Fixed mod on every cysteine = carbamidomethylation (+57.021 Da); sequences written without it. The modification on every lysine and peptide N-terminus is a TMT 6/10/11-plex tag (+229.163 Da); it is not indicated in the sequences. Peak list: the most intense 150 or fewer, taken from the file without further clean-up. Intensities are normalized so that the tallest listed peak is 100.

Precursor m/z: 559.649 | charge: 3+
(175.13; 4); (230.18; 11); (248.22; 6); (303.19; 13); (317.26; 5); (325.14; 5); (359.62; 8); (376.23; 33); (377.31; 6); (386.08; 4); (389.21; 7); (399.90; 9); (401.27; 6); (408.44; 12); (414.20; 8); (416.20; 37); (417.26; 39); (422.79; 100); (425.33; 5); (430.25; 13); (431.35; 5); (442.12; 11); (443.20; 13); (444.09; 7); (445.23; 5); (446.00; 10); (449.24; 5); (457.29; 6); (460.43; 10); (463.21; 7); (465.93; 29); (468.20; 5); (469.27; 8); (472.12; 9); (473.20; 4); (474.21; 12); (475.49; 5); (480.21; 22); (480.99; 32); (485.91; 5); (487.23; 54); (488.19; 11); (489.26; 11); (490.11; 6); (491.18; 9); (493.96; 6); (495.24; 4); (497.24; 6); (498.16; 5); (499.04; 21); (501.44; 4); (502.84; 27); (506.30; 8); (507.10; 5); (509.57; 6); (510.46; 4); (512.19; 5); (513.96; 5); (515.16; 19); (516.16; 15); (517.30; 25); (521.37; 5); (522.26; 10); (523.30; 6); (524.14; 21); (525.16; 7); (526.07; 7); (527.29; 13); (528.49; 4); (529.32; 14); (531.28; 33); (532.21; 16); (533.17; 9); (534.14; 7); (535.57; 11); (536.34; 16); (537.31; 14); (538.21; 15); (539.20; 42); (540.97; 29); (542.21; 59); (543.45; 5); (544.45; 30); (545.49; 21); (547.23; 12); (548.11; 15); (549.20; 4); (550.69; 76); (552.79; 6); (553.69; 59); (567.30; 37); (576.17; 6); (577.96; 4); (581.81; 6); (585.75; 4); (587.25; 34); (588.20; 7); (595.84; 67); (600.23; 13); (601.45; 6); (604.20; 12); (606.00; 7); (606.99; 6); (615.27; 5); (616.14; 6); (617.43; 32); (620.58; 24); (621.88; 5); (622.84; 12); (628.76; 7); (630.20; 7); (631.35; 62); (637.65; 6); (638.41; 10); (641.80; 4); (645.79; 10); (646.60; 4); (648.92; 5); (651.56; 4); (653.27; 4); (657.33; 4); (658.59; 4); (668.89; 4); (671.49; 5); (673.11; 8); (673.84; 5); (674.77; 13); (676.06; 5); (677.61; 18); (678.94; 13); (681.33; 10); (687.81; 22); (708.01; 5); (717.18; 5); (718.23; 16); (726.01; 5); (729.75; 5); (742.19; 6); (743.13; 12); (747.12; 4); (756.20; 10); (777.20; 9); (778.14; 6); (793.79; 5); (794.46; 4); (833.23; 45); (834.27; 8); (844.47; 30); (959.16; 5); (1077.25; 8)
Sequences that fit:
#1 FNLNDPFLALQR [secure]
Modified residues: only the fixed ones
Formula: C75[13C]4H122N19[15N]O20
Explained intensity: 32%
Protein: Cortactin-binding protein 2 (Cttnbp2, B9EJA2)
Neutral mass: 1675.925 Da
Residues whose order the peaks leave open: F1-N2
Assigned peaks: 422.79 -> y(7)^2 | 595.84 -> b(8)^2 | 631.35 -> b(9)^2 | 553.69 -> p-H2O^3 | 487.23 -> y(4) | 833.23 -> b(5) | 539.20 -> b(7)^2 | 416.20 -> y(3) | 844.47 -> y(7) | 465.93 -> b(6)^2 | 480.21 -> y(8)^2 | 687.81 -> b(10)^2 | 718.23 -> b(4) | 303.19 -> y(2) | 600.23 -> y(5) | 474.21 -> b(2)-NH3 | 604.20 -> b(3) | 488.19 -> y(4) 13C | 491.18 -> b(2) | 834.27 -> b(5) 13C | 463.21 -> a(2) | 175.13 -> y(1)

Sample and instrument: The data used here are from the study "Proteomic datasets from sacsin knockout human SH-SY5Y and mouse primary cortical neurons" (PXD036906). Organism: Mus musculus. Proteins were cut into peptides with trypsin. Ions fragmented via CID. Low-resolution MS/MS; allow 0.5 m/z on fragment masses.